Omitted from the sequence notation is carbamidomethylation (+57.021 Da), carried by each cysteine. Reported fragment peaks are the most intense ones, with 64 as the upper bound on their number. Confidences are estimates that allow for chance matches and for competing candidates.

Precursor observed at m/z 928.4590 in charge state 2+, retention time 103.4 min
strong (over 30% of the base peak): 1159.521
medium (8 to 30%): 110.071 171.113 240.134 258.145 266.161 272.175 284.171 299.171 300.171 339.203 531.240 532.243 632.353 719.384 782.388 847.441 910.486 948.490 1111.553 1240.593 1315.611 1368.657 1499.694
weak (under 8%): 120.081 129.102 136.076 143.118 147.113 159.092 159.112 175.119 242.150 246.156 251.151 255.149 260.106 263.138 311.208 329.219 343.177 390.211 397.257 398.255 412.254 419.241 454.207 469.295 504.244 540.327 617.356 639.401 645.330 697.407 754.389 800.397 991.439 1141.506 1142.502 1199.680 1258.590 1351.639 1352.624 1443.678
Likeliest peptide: WLLQGVPAGTAEEEEAR
Chance of being right: 99%
Modifications: none
Calculated mass: 1854.9112 Da
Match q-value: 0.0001
Protein match: PALM2-AKAP2 fusion protein (Pakap, O54931)
Protein positions: 50-66
Species: Mus musculus
Measured neutral mass: 1854.903 Da
Fragment ions:
ion	m/z
y11	1159.521
b2	300.171
a2	272.175
y13	1315.611
internal LQG	299.171
y1	175.119
imm(W)	159.092
y14	1443.678
y9	991.439
internal LLQG	412.254
y11-NH3	1142.502
y12	1258.590
b6	697.407
y2	246.156
y11-H2O	1141.506
y4	504.244

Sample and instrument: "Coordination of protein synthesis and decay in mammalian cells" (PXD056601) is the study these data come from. The sample was obtained from Mus musculus. Digestion enzyme: trypsin. MS instrument: Orbitrap Exploris 480 | fragmentation: HCD.